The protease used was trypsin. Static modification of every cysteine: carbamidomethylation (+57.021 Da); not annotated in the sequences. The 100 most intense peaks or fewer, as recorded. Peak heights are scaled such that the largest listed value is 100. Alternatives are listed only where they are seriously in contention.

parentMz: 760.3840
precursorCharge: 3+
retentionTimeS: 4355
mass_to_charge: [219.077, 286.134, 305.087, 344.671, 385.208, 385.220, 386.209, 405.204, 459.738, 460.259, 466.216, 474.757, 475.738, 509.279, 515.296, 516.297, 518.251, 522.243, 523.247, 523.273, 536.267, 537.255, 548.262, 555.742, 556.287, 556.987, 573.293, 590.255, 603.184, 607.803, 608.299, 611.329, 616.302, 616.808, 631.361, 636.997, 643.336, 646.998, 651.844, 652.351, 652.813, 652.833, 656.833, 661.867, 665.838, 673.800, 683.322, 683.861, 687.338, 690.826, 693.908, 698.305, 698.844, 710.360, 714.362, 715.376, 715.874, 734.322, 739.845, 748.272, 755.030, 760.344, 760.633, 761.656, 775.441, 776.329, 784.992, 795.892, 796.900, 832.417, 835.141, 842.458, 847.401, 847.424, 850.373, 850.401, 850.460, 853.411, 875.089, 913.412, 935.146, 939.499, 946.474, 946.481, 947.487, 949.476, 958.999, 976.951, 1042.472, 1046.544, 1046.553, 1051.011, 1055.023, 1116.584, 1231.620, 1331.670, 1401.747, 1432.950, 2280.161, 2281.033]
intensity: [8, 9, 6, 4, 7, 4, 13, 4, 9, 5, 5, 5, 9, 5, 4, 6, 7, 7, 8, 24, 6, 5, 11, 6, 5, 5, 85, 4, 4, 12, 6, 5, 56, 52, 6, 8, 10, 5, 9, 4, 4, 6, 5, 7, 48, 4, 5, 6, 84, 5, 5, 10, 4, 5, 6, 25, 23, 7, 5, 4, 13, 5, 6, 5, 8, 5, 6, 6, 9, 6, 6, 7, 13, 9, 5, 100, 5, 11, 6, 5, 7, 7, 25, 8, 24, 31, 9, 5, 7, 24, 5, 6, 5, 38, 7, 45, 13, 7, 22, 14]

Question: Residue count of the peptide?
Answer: 20 amino acid residues.

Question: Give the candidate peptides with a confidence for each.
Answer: SMFRPDLVVADVVYNPAETR
Match confidence: 99%

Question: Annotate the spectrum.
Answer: y3+ (405.204) | y5+ (573.293) | y6+ (687.338) | y7+ (850.401) | y8+ (949.476) | b2+ (219.077) | b4+ (522.243) | b6+ (734.322) | b7+ (847.424) | b8+ (946.481) | b9++ (523.273) | b10+ (1116.584) | b11+ (1231.620) | b11++ (616.302) | b12++ (665.838) | b13++ (715.376) | b14++ (796.900) | b11-NH3++ (607.803) | b12-H2O++ (656.833) | internal-VVAD (385.208) | b11++ isotope (616.808) | b13++ isotope (715.874)